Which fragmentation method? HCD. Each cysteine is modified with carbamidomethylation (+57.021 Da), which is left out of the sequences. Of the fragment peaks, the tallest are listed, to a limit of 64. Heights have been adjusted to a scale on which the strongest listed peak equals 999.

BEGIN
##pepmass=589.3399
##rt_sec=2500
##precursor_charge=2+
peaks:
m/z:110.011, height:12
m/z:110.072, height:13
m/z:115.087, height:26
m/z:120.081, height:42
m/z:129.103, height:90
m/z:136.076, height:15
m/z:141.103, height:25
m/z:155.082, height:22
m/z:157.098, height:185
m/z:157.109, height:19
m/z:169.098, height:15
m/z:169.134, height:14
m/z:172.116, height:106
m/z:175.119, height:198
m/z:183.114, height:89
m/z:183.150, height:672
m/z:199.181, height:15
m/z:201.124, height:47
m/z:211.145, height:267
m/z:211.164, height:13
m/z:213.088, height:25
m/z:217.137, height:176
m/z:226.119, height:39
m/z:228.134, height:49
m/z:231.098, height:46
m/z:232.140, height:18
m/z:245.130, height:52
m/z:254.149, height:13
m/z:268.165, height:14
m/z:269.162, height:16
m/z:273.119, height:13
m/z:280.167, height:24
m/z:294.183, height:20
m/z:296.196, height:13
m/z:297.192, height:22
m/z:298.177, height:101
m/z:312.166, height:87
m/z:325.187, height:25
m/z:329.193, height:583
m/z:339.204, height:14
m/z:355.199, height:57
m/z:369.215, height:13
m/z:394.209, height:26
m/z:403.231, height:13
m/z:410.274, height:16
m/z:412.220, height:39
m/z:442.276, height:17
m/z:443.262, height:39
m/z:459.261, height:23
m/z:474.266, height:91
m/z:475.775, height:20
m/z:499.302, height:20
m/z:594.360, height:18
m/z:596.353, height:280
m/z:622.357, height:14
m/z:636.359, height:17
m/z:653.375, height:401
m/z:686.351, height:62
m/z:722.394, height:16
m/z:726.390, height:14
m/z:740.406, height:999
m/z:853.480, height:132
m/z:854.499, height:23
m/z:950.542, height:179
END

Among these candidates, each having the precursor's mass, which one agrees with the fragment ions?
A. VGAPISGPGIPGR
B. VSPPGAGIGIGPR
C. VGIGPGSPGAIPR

VGAPISGPGIPGR, candidate A.

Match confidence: 99%
Peak assignments:
- 129.10: a2
- 141.10: int(AP-CO)
- 155.08: int(GP)
- 157.10: b2
- 157.11: y1-H2O
- 169.10: int(AP)
- 175.12: y1
- 183.11: int(IS-H2O)
- 183.15: int(PI-CO)
- 201.12: int(IS)
- 211.15: int(PI)
- 226.12: int(GAP)
- 228.13: b3
- 232.14: y2
- 268.17: int(PGI)
- 280.17: int(PIS-H2O)
- 297.19: a4
- 298.18: int(PIS)
- 312.17: y3-NH3
- 325.19: b4
- 329.19: y3
- 339.20: int(GAPI)
- 355.20: int(PISG)
- 369.22: int(APIS)
- 442.28: y4
- 475.78: y10(2+)
- 499.30: y5
- 596.35: y6
- 653.38: y7
- 722.39: y8-H2O
- 740.41: y8
- 950.54: y10